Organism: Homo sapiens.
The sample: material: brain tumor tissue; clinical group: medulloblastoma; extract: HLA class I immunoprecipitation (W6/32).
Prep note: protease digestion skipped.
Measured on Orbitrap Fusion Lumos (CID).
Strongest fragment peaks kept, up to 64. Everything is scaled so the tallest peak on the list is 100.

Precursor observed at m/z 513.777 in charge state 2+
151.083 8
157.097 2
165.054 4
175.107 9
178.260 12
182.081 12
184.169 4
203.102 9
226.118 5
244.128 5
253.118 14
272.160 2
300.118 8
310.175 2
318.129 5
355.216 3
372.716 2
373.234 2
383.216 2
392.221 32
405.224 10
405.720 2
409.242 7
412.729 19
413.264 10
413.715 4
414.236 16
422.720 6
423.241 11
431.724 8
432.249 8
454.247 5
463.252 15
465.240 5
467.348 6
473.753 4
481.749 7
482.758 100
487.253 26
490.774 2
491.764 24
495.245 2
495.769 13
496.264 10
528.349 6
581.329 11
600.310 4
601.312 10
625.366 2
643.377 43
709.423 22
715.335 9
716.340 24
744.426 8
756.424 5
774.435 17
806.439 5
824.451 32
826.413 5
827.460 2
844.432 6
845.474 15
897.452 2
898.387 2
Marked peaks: 182.081 (y1 +Y) | 253.118 (y2 +A) | 581.329 (y5 +KSL) | 709.423 (y6 +K) | 355.216 (y6^2) | 824.451 (y7 +D) | 412.729 (y7^2) | 463.252 (y8^2 +T) | 203.102 (b2 +TT) | 318.129 (b3 +D) | 774.435 (b7) | 845.474 (b8 +A) | 423.241 (b8^2) | 806.439 (y7-H2O) | 454.247 (y8-H2O^2) | 300.118 (b3-H2O) | 756.424 (b7-H2O) | 827.460 (b8-H2O) | 414.236 (b8-H2O^2) | 175.107 (a2) | 272.160 (int SLA)
Possible peptides:
* TTDKKSLAY	firm, 99%
Theoretical neutral mass: 1025.5393 Da | Share of listed intensity explained: 34% | Bonds covered: 6 of 8 | Source protein: Serine/threonine-protein kinase N2 (PKN2, Q16513) | Location: 73-81 | Organism: Homo sapiens | Precursor neutral mass: 1025.539 Da | Residues whose order the peaks leave open: K5-L7